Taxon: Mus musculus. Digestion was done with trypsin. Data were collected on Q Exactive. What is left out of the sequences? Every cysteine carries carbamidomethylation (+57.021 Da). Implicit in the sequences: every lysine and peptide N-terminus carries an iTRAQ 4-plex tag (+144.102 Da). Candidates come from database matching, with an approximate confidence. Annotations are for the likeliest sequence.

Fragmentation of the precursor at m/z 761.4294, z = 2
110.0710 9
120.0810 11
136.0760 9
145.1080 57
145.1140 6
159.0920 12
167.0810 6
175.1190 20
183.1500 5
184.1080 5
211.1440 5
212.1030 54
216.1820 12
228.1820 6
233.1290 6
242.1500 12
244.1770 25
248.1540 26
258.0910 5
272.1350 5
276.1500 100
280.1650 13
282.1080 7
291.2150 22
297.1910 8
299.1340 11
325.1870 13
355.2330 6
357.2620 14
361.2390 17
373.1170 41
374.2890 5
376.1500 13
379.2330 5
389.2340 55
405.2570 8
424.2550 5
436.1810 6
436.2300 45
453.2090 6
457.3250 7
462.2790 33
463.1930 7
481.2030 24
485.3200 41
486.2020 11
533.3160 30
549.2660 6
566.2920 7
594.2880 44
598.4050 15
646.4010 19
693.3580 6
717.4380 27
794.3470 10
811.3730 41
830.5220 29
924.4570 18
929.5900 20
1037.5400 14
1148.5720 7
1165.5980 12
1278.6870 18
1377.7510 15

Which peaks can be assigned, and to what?
imm F 120.0810 | imm Y 136.0760 | whole tag 145.1080 | y1 175.1190 | a1 216.1820 | b1 244.1770 | y2-NH3 272.1350 | int IQI 355.2330 | b2 357.2620 | int PYD 376.1500 | y3 436.2300 | a3 457.3250 | b3 485.3200 | b4 598.4050 | y6-NH3 794.3470 | y6 811.3730 | y7 924.4570 | y8 1037.5400 | y9-NH3 1148.5720 | y9 1165.5980 | y10 1278.6870

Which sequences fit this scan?
VIQIIPYDFNR, 99%

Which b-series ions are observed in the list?
b1, b2, b3 and b4.

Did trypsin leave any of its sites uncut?
No missed sites.